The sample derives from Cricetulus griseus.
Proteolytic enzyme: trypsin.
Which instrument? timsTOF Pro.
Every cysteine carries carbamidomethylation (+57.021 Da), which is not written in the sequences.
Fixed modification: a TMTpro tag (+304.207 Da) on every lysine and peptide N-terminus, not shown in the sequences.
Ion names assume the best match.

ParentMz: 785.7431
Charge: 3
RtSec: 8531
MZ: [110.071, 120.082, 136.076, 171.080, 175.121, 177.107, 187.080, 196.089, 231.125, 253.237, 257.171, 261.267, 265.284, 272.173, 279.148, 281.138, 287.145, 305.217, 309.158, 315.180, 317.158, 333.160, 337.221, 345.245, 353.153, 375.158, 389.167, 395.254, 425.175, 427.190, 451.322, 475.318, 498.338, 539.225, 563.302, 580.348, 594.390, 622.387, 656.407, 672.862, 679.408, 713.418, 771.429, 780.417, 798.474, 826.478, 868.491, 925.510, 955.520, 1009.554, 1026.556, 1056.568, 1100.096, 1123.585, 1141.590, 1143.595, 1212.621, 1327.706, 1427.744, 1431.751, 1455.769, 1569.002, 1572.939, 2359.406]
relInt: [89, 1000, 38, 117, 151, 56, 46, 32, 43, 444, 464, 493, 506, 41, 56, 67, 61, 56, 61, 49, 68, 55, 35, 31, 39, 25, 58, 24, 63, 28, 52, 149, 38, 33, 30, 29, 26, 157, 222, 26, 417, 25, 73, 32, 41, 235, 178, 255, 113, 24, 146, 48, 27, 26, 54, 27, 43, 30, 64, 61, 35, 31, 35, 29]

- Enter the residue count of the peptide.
  Residues: 20.

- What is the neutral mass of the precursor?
  The expression (m/z − 1.00728) × 3 evaluates to 2354.207 Da.

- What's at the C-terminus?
  Arginine, i.e. R.

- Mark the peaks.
  175.12 → y1
272.17 → y2
498.34 → y4
656.41 → y6
771.43 → y7
868.49 → y8
925.51 → y9
1026.56 → y10
1141.59 → y11
1212.62 → y12
475.32 → b2
622.39 → b3
679.41 → b4
826.48 → b5
955.52 → b6
1056.57 → b7
1143.60 → b8
1123.59 → y11-H2O
594.39 → a3
389.17 → internal ETSA
120.08 → Imm-F

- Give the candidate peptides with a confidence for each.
  AVFGFETSADTGPDGTLLPR (0.99)

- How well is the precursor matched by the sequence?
  The m/z should be 785.7432 in theory, so the error is -0.2 ppm.